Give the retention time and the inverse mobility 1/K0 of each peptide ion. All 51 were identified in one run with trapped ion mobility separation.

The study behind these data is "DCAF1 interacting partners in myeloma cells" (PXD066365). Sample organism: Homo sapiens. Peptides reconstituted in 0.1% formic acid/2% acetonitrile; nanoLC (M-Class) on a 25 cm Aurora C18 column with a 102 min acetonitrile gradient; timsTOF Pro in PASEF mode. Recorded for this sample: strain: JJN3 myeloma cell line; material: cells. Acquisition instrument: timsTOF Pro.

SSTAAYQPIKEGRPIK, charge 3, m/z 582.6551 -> 1/K0 0.842, RT 39.5 min
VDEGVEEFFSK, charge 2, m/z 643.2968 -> 1/K0 0.912, RT 80.2 min
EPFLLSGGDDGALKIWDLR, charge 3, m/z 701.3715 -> 1/K0 0.965, RT 105.2 min
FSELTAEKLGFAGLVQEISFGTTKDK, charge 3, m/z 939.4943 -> 1/K0 1.163, RT 104.3 min
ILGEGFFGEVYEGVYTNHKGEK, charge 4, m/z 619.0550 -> 1/K0 0.851, RT 92.1 min
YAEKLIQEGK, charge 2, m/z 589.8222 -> 1/K0 0.914, RT 38.8 min
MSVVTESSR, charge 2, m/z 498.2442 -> 1/K0 0.812, RT 34.8 min
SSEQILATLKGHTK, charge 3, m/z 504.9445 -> 1/K0 0.756, RT 49.8 min
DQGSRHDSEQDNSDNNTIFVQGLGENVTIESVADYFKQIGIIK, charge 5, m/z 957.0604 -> 1/K0 1.099, RT 113.9 min
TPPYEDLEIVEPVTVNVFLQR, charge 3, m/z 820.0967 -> 1/K0 1.057, RT 109.7 min
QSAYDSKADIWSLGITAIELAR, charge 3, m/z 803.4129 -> 1/K0 0.931, RT 108.7 min
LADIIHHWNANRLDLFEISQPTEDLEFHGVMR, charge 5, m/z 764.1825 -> 1/K0 1.012, RT 100.6 min
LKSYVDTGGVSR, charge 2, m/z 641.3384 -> 1/K0 0.912, RT 40.0 min
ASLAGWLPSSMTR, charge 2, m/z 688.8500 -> 1/K0 0.953, RT 90.1 min
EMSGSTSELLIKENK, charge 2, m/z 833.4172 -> 1/K0 1.076, RT 52.0 min
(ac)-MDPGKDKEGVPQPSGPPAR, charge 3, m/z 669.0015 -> 1/K0 0.834, RT 52.1 min
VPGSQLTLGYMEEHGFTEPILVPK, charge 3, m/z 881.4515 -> 1/K0 1.059, RT 99.6 min
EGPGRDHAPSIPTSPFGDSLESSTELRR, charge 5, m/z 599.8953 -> 1/K0 0.915, RT 75.2 min
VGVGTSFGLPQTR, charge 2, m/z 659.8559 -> 1/K0 0.936, RT 70.6 min
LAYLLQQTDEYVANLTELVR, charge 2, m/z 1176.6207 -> 1/K0 1.306, RT 114.9 min
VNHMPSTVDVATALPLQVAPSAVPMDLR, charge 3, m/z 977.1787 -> 1/K0 1.030, RT 101.1 min
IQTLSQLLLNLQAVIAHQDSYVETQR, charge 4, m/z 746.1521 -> 1/K0 0.952, RT 115.3 min
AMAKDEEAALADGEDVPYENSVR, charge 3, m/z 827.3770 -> 1/K0 0.896, RT 72.5 min
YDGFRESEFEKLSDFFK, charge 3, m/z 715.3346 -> 1/K0 0.950, RT 97.6 min
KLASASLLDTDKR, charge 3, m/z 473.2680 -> 1/K0 0.794, RT 41.3 min
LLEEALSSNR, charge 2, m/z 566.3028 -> 1/K0 0.862, RT 54.0 min
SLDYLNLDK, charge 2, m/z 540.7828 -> 1/K0 0.846, RT 71.8 min
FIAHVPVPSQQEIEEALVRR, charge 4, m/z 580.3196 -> 1/K0 0.837, RT 91.8 min
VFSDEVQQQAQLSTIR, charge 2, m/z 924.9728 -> 1/K0 1.092, RT 72.9 min
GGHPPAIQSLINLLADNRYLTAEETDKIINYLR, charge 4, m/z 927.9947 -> 1/K0 1.061, RT 113.3 min
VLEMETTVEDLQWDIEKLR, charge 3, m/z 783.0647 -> 1/K0 1.002, RT 107.7 min
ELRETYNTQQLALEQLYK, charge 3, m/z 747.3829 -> 1/K0 0.894, RT 82.3 min
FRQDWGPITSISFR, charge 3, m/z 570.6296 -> 1/K0 0.782, RT 89.7 min
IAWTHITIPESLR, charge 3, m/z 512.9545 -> 1/K0 0.820, RT 87.7 min
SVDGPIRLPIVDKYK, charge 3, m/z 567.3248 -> 1/K0 0.830, RT 73.0 min
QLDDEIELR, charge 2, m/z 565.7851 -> 1/K0 0.881, RT 64.0 min
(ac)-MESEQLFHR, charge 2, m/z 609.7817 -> 1/K0 0.911, RT 69.5 min
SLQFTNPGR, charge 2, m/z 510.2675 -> 1/K0 0.816, RT 47.2 min
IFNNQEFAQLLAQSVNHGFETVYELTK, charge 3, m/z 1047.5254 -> 1/K0 1.073, RT 117.1 min
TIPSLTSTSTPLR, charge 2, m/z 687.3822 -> 1/K0 0.978, RT 69.2 min
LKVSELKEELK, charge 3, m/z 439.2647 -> 1/K0 0.758, RT 49.9 min
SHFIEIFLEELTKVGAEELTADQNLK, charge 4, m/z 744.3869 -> 1/K0 0.980, RT 116.9 min
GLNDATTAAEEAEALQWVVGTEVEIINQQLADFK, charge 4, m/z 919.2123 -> 1/K0 1.094, RT 119.1 min
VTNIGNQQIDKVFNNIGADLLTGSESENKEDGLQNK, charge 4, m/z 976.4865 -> 1/K0 1.090, RT 99.6 min
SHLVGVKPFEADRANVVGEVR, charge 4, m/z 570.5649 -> 1/K0 0.882, RT 61.5 min
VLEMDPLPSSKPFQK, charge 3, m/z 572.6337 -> 1/K0 0.775, RT 73.1 min
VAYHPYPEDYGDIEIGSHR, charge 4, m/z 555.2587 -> 1/K0 0.850, RT 67.4 min
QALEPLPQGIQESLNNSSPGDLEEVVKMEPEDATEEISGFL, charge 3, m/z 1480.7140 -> 1/K0 1.264, RT 114.7 min
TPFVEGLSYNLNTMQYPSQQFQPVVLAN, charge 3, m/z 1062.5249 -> 1/K0 1.100, RT 110.5 min
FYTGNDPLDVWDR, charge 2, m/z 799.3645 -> 1/K0 1.031, RT 93.5 min
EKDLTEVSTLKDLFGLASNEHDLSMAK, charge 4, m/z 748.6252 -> 1/K0 0.991, RT 99.7 min